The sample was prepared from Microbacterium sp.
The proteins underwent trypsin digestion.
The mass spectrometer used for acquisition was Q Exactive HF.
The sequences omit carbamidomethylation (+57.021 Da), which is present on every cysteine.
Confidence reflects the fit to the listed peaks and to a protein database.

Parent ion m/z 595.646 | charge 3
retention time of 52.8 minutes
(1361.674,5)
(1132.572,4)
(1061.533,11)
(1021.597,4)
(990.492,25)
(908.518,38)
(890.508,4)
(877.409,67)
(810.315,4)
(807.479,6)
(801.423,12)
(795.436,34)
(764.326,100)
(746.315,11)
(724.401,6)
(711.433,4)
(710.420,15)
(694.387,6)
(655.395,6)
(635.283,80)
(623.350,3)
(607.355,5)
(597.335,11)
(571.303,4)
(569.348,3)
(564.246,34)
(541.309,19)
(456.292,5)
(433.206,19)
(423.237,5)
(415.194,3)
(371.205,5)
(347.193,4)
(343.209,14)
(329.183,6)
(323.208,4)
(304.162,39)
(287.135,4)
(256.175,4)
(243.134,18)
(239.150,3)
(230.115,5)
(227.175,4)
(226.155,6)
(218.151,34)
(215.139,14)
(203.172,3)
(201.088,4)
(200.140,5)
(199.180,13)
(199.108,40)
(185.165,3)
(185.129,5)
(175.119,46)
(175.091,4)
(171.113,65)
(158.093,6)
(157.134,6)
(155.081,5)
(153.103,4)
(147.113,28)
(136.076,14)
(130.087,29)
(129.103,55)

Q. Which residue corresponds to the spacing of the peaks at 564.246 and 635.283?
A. With a residue mass of 71.037, alanine (A) matches the gap of 71.037.

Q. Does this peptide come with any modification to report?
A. Modifications to report: none.

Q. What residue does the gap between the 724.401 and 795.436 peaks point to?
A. With a residue mass of 71.037, alanine (A) matches the gap of 71.035.

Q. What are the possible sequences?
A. TPPKTQAALLEAMEER
Reliability: almost certain

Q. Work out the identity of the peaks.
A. internal AL-CO (157.134); y1-NH3 (158.093); a2 (171.113); y1 (175.119); internal AL (185.129); b2 (199.108); internal LL-CO (199.180); internal EA (201.088); internal LE-CO (215.139); internal PK (226.155); internal LL (227.175); internal TQ (230.115); internal LE (243.134); y2-NH3 (287.135); y2 (304.162); internal PPK (323.208); y3-H2O (415.194); y3 (433.206); y4 (564.246); internal PKTQAA (597.335); internal PPKTQA (623.350); y5 (635.283); b7 (724.401); y6-H2O (746.315); y6 (764.326); b8 (795.436); y7 (877.409); b9-H2O (890.508); b9 (908.518); y8 (990.492); b10 (1021.597); y9 (1061.533); y10 (1132.572); y12 (1361.674)

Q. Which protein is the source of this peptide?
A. AAA+ ATPase domain-containing protein (MTE01_03730, A0A4Y3QIU1, Microbacterium testaceum), residues 130 to 145; number of other genes with the same peptide: 6.

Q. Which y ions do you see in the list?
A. y1, y2, y3, y4, y5, y6, y7, y8, y9, y10 and y12.

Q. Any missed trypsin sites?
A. 1 found, after K4.